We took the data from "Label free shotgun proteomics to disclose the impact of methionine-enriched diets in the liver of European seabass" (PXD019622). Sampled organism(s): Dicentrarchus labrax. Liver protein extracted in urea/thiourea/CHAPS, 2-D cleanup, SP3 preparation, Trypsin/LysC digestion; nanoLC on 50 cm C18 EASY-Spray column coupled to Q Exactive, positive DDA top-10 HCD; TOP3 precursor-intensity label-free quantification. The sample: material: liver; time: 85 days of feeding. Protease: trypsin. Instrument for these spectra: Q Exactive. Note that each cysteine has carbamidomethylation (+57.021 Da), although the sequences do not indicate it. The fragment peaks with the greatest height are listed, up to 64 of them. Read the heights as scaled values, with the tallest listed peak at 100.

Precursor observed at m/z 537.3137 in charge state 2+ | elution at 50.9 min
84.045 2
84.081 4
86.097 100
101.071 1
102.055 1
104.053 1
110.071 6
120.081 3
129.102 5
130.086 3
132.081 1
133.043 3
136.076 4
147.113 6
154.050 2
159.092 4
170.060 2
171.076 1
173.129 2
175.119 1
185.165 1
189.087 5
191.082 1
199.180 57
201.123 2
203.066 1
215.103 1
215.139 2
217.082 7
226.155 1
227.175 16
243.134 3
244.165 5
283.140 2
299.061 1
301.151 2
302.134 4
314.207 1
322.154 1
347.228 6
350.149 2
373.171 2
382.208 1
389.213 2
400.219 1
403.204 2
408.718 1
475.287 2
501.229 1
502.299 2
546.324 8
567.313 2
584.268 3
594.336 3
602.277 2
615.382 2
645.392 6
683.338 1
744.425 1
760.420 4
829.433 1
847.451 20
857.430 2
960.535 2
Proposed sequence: LLSDVAQTVK
Est. probability: 99%
Modified residues: none
Theoretical neutral mass: 1072.6128 Da
Cleavages seen: 8 of 9
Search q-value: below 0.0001
Protein match: Protein disulfide-isomerase A5 (pdia5, A0A8C4E1I1)
Protein positions: 75-84
Peaks accounted for: immonium L/I = 86.097, a2 = 199.180, y8 = 847.451, b2 = 227.175, y5 = 546.324, y3 = 347.228, y1 = 147.113, y6 = 645.392, y1-H2O = 129.102, int. SDV = 302.134, immonium K-NH3 = 84.081, y7 = 760.420, y1-NH3 = 130.086, y4 = 475.287, immonium Q-NH3 = 84.045, int. SDVA = 373.171, int. LS = 201.123, y9 = 960.535, int. LS-CO = 173.129, int. AQT = 301.151, int. AQT-H2O = 283.140, y8-H2O = 829.433, int. SD = 203.066, b3 = 314.207, immonium Q = 101.071, int. VAQT = 400.219, int. DV = 215.103